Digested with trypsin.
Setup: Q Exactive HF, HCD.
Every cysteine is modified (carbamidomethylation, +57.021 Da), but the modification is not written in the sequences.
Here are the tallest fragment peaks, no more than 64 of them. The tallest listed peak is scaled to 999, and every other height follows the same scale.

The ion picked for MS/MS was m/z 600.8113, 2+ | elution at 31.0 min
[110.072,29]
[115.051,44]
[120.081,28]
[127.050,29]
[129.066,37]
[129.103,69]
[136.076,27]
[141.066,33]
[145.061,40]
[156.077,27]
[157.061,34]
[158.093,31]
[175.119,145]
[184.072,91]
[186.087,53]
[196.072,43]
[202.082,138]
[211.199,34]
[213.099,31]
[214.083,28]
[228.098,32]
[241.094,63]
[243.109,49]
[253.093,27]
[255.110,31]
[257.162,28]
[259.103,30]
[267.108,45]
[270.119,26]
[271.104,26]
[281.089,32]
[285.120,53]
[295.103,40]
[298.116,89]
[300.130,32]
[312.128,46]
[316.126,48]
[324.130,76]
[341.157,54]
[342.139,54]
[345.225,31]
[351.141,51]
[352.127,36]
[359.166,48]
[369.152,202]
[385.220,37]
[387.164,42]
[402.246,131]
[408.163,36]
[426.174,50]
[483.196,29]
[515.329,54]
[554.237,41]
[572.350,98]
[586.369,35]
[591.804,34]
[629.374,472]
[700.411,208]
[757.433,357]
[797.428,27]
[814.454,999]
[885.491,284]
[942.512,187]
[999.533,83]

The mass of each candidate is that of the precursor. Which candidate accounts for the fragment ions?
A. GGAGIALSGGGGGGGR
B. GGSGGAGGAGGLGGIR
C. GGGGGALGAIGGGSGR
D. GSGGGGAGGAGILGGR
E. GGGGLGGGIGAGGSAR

Answer: B
Matched b and y fragment ions: 4 for A, 17 for B, 2 for C, 13 for D and 2 for E.

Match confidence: 90%
Assigned peaks: y1 = 175.12; y3 = 345.23; y4 = 402.25; y5 = 515.33; y6 = 572.35; y7 = 629.37; y8 = 700.41; y9 = 757.43; y10 = 814.45; y11 = 885.49; y12 = 942.51; y13 = 999.53; b2 = 115.05; b3 = 202.08; b4 = 259.10; b5 = 316.13; b6 = 387.16; y1-NH3 = 158.09; y4-NH3 = 385.22; y10-NH3 = 797.43; b3-H2O = 184.07; b4-H2O = 241.09; b5-H2O = 298.12; b6-H2O = 369.15; b7-H2O = 426.17; b8-H2O = 483.20; b9-H2O = 554.24; a6 = 359.17; p-H2O++ = 591.80; int. GS-H2O = 127.05; int. GA = 129.07; int. GS = 145.06; int. GGA = 186.09; int. GGAG = 243.11